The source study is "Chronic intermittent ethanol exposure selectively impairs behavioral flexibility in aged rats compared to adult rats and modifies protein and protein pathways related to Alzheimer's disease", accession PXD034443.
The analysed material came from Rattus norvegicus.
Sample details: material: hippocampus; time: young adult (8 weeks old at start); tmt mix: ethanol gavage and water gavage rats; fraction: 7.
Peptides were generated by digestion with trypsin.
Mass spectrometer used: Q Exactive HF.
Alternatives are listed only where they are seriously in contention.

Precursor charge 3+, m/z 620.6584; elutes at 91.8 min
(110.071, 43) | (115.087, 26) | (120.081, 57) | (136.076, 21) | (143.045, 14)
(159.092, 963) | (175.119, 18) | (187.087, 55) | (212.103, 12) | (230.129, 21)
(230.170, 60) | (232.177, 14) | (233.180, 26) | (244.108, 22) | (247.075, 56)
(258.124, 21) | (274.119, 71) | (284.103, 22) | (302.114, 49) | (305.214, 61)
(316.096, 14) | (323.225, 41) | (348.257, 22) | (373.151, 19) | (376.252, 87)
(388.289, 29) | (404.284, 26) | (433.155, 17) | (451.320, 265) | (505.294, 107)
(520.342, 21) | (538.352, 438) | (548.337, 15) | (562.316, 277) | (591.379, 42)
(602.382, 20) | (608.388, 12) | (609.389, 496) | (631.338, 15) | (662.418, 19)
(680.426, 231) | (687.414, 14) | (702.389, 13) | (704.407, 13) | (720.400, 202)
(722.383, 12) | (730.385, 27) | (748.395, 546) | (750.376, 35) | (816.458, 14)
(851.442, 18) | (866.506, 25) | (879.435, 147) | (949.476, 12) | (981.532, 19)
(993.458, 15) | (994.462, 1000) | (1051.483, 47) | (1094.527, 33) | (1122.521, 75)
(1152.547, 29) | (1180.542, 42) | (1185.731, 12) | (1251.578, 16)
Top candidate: [+304.2071]-AEGWMDWAASK[+304.2071], probability 0.99
PTMs: a TMTpro tag on the N-terminus and a TMTpro tag on K11 | Monoisotopic mass: 1858.9533 Da | Bond coverage: 10 of 10 | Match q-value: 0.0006 | Termini: one end was not made by the enzyme | Order not fixed by the main ion series: none
Peak identities:
(110.071, 43) (unknown) | (115.087, 26) (unknown) | (120.081, 57) (unknown) | (136.076, 21) (unknown) | (143.045, 14) (unknown)
(159.092, 963) (imm. W) | (175.119, 18) (unknown) | (187.087, 55) (unknown) | (212.103, 12) (unknown) | (230.129, 21) (internal WA-28)
(230.170, 60) (unknown) | (232.177, 14) (unknown) | (233.180, 26) (unknown) | (244.108, 22) (internal GW) | (247.075, 56) (internal MD)
(258.124, 21) (internal WA) | (274.119, 71) (internal DW-28) | (284.103, 22) (unknown) | (302.114, 49) (internal DW) | (305.214, 61) (intact tag)
(316.096, 14) (unknown) | (323.225, 41) (unknown) | (348.257, 22) (a1) | (373.151, 19) (internal EGW) | (376.252, 87) (b1)
(388.289, 29) (unknown) | (404.284, 26) (unknown) | (433.155, 17) (internal WMD) | (451.320, 265) (y1) | (505.294, 107) (b2)
(520.342, 21) (y2-18) | (538.352, 438) (y2) | (548.337, 15) (unknown) | (562.316, 277) (b3) | (591.379, 42) (y3-18)
(602.382, 20) (unknown) | (608.388, 12) (unknown) | (609.389, 496) (y3) | (631.338, 15) (unknown) | (662.418, 19) (y4-18)
(680.426, 231) (y4) | (687.414, 14) (unknown) | (702.389, 13) (unknown) | (704.407, 13) (unknown) | (720.400, 202) (a4)
(722.383, 12) (unknown) | (730.385, 27) (b4-18) | (748.395, 546) (b4) | (750.376, 35) (unknown) | (816.458, 14) (unknown)
(851.442, 18) (a5) | (866.506, 25) (y5) | (879.435, 147) (b5) | (949.476, 12) (unknown) | (981.532, 19) (y6)
(993.458, 15) (unknown) | (994.462, 1000) (b6) | (1051.483, 47) (unknown) | (1094.527, 33) (unknown) | (1122.521, 75) (unknown)
(1152.547, 29) (a7) | (1180.542, 42) (b7) | (1185.731, 12) (unknown) | (1251.578, 16) (b8)